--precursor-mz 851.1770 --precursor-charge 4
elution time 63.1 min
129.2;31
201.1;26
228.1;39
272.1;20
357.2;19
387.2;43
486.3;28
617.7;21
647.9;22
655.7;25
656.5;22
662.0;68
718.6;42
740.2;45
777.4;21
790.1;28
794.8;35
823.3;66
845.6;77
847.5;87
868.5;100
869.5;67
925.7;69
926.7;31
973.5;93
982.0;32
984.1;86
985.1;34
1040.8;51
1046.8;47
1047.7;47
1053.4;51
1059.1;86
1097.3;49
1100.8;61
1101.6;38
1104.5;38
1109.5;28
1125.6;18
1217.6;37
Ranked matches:
1. LNEQYEHASIHLWDLLEGKEKPVCGTTYK (confidence 0.99)
Modifications: none | Monoisotopic mass: 3400.6762 Da | Precursor error: +0.8 ppm | Share of listed intensity explained: 49% | From protein: Caprin-1 (Caprin1, Q60865) | Measured neutral mass: 3400.679 Da | Order taken from the database: Q4-I10, W13-L15, G18-K19, E20-K21, P22-K29
Interpreted peaks:
129.2;31 none
201.1;26 none
228.1;39 b2
272.1;20 none
357.2;19 b3
387.2;43 none
486.3;28 none
617.7;21 b15(3+)
647.9;22 none
655.7;25 none
656.5;22 none
662.0;68 b11(2+)
718.6;42 b12(2+)
740.2;45 none
777.4;21 none
790.1;28 none
794.8;35 none
823.3;66 none
845.6;77 b21(3+)
847.5;87 none
868.5;100 y8
869.5;67 y8+i
925.7;69 b15(2+)
926.7;31 none
973.5;93 none
982.0;32 b16(2+)
984.1;86 y17(2+)
985.1;34 none
1040.8;51 y18(2+)
1046.8;47 b17(2+)
1047.7;47 none
1053.4;51 none
1059.1;86 y27(3+)
1097.3;49 y28(3+)
1100.8;61 none
1101.6;38 none
1104.5;38 none
1109.5;28 y19(2+)
1125.6;18 y10
1217.6;37 none

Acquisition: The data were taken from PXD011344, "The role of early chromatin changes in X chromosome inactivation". The specimen is from Mus musculus. Conditions of this sample: strain: TX1072 female embryonic stem cell line or derived clone; material: embryonic stem cell nuclear extract; extract: anti-FLAG immunoprecipitation, on-bead digest. Digest: trypsin. Mass spectrometer Orbitrap Fusion, fragmentation HCD. Fragment tolerance: 0.5 m/z.